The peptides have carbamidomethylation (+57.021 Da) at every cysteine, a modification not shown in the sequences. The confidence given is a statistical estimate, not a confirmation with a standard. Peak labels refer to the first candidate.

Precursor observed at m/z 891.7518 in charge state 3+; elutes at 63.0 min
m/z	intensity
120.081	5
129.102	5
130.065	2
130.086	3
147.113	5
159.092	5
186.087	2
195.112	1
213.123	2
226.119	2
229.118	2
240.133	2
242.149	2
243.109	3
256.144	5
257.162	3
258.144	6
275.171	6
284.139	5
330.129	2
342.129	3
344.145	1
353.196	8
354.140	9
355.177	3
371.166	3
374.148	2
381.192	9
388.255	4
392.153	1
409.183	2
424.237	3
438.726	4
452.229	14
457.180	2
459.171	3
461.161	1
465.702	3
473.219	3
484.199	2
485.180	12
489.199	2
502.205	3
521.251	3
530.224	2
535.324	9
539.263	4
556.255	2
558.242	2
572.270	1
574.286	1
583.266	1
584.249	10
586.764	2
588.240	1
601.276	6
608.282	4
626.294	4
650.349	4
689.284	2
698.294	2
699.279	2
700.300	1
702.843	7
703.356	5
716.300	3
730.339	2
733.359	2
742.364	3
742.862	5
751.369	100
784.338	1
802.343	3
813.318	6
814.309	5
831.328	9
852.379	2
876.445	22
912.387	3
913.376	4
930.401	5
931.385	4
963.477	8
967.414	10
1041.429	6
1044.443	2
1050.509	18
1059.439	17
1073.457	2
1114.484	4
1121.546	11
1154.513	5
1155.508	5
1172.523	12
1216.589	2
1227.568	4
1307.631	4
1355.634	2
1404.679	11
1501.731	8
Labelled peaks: 147.113 is y1+, 275.171 is y2+, 388.255 is y3+, 535.324 is y4+, 650.349 is y5+, 876.445 is y7+, 438.726 is y7++, 963.477 is y8+, 1050.509 is y9+, 1121.546 is y10+, 1307.631 is y11+, 1404.679 is y12+, 702.843 is y12++, 1501.731 is y13+, 751.369 is y13++, 186.087 is b2+, 243.109 is b3+, 371.166 is b4+, 502.205 is b5+, 601.276 is b6+, 716.300 is b7+, 831.328 is b8+, 930.401 is b9+, 1059.439 is b10+, 1172.523 is b11+, 129.102 is y1-H2O+, 130.086 is y1-NH3+, 257.162 is y2-H2O+, 258.144 is y2-NH3+, 381.192 is y6-H2O++, 742.364 is y13-H2O++, 742.862 is y13-NH3++, 354.140 is b4-NH3+, 484.199 is b5-H2O+, 485.180 is b5-NH3+, 583.266 is b6-H2O+, 584.249 is b6-NH3+, 698.294 is b7-H2O+, 699.279 is b7-NH3+, 813.318 is b8-H2O+, 814.309 is b8-NH3+, 912.387 is b9-H2O+, 913.376 is b9-NH3+, 1041.429 is b10-H2O+, 1154.513 is b11-H2O+, 1155.508 is b11-NH3+, 195.112 is internal-PP, 229.118 is internal-VE, 242.149 is internal-LQ, 256.144 is internal-PW-CO, 284.139 is internal-PW, 330.129 is internal-VDD, 342.129 is internal-PED, 344.145 is internal-DVE, 355.177 is internal-PWA, 374.148 is internal-GGQM, 452.229 is internal-PPWA, 459.171 is internal-DDVE, 489.199 is internal-PEDF, 539.263 is internal-PPWAS, 626.294 is internal-PPWASS, 730.339 is internal-PEDFLQ, 120.081 is immonium F, 159.092 is immonium W
Suggested sequence: QGGQMVDDVELPPWASSPEDFLQK
Chance of being right: 99%
Theoretical neutral mass: 2672.2428 Da
Mass error: -3.5 ppm
Backbone bonds with an ion: 21 of 23
Taxon: Homo sapiens
Observed mass: 2672.234 Da

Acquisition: Origin (species): Homo sapiens. Protein digestion was performed with trypsin. Precursor fragmentation: HCD.